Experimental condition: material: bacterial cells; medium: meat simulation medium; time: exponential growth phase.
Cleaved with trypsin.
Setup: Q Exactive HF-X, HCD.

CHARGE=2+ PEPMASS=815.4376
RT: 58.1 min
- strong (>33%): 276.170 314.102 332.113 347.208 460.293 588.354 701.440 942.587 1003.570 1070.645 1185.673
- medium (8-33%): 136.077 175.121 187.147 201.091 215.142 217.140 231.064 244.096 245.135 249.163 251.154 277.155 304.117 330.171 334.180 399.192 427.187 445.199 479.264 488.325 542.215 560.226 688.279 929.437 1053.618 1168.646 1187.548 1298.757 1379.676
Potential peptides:
  DDTLDQQLIQIATR, probability 99%
Formula: C68H116N20O26; Share of listed intensity explained: 80%; Backbone bonds with an ion: 11 of 13; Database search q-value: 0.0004; Precursor neutral mass: 1628.861 Da; Order not fixed by the main ion series: Q7-L8
Annotated peaks: 175.121 (y1+), 276.170 (y2+), 347.208 (y3+), 460.293 (y4+), 588.354 (y5+), 701.440 (y6+), 942.587 (y8+), 1070.645 (y9+), 1185.673 (y10+), 1298.757 (y11+), 231.064 (b2+), 332.113 (b3+), 445.199 (b4+), 560.226 (b5+), 929.437 (b8+), 1053.618 (y9-NH3+), 1168.646 (y10-NH3+), 314.102 (b3-H2O+), 427.187 (b4-H2O+), 542.215 (b5-H2O+), 304.117 (a3+), 187.147 (internal-TL-CO), 215.142 (internal-TL), 244.096 (internal-DQ), 330.171 (internal-DTL)